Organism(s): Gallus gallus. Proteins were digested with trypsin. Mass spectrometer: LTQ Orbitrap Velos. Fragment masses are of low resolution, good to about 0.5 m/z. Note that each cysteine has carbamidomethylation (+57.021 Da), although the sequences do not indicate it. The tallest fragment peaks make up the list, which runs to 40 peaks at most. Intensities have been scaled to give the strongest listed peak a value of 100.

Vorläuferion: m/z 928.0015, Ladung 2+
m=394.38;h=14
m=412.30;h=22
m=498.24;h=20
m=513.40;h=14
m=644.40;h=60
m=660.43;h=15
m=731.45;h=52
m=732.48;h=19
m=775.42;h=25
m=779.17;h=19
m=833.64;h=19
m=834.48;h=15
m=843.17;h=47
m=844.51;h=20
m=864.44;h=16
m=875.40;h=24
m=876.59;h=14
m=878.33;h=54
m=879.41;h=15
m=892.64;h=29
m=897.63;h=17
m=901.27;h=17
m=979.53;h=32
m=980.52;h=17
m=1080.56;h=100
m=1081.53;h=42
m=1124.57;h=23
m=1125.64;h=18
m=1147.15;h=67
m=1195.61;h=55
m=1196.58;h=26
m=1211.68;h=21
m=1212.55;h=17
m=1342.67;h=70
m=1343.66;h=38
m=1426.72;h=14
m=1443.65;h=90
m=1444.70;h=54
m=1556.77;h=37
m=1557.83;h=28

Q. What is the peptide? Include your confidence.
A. GLKLTFDTTFSPNTGKK (0.99)

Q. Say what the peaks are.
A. [(394.38, "b4-H2O"), (412.30, "b4"), (513.40, "b5"), (644.40, "y6"), (660.43, "b6"), (731.45, "y7"), (732.48, "y7 M+1"), (775.42, "b7"), (779.17, "y14++"), (843.17, "y15++"), (878.33, "y8"), (879.41, "y8 M+1"), (979.53, "y9"), (980.52, "y9 M+1"), (1080.56, "y10"), (1081.53, "y10 M+1"), (1124.57, "b10"), (1125.64, "b10 M+1"), (1195.61, "y11"), (1196.58, "y11 M+1"), (1211.68, "b11"), (1212.55, "b11 M+1"), (1342.67, "y12"), (1343.66, "y12 M+1"), (1426.72, "y13-NH3"), (1443.65, "y13"), (1444.70, "y13 M+1"), (1556.77, "y14"), (1557.83, "y14 M+1")]